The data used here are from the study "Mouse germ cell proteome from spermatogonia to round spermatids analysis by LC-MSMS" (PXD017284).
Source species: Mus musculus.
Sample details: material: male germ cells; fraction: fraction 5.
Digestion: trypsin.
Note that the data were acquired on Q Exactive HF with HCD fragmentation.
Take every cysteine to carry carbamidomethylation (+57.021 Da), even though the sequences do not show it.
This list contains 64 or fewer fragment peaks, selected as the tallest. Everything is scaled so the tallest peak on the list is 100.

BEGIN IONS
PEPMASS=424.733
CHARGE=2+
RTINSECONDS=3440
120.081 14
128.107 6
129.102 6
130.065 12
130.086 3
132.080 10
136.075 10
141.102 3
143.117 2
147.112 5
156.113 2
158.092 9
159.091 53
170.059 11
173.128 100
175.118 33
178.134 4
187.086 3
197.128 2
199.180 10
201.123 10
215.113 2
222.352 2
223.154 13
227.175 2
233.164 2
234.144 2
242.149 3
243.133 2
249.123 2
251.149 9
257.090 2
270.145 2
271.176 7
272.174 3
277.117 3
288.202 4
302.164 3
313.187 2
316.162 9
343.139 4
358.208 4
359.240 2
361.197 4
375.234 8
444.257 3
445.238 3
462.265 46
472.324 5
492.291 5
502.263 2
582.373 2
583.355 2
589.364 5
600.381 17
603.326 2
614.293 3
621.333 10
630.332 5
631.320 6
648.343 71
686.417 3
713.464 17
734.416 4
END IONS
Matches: {"SLWSSLR": "almost certain"}
Modifications: none
Calculated monoisotopic mass: 847.4552 Da
Backbone bonds with an ion: 5 of 6
Observed mass: 847.451 Da
Annotation:
158.092  y1-NH3
159.091  immonium W
173.128  a2
175.118  y1
201.123  b2
271.176  y2-NH3
288.202  y2
316.162  y5-NH3 2+
358.208  y3-NH3
375.234  y3
444.257  y4-H2O
445.238  y4-NH3
462.265  y4
630.332  y5-H2O
631.320  y5-NH3
648.343  y5